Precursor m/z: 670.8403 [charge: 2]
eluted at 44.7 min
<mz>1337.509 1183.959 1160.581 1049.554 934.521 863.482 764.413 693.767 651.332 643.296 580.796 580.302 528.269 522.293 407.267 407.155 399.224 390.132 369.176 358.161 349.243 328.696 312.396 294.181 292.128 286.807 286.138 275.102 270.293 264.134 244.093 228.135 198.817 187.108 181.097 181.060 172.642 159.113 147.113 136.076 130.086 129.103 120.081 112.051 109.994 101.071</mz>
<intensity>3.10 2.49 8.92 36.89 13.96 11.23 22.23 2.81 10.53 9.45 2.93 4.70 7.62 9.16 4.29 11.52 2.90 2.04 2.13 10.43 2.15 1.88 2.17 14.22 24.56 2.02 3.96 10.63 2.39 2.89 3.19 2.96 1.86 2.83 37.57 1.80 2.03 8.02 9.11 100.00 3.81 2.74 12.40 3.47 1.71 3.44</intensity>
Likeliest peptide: YQDAVLEDIFK - very strong, 99%
Mass error: +0.0 ppm | Intensity explained: 77% | Observed mass: 1339.666 Da | Residues the ladder does not order: Y1-Q2
Peaks accounted for:
136.076  imm(Y)
1049.554  y_9
292.128  b_2
764.413  y_6
294.181  y_2
934.521  y_8
120.081  imm(F)
407.155  b_3
863.482  y_7
275.102  b_2-NH3
651.332  y_5
358.161  int. LED
522.293  y_4
147.113  y_1
1160.581  y_10-NH3
580.302  y_10-H2O(2+)
407.267  y_3
286.138  int. DAV
130.086  y_1-NH3
101.071  imm(Q)
244.093  int. QD
580.796  y_10-NH3(2+)
399.224  int. DAVL
264.134  a_2
129.103  y_1-H2O
390.132  b_3-NH3

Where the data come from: Origin (species): Homo sapiens. Conditions of this sample: run type: fraction series; strain: Hep3B; material: cells; health: hepatocellular carcinoma; method: Q Exactive, data-dependent LC-MS/MS; fraction: fraction 4. The technique used to fragment the peptides was HCD.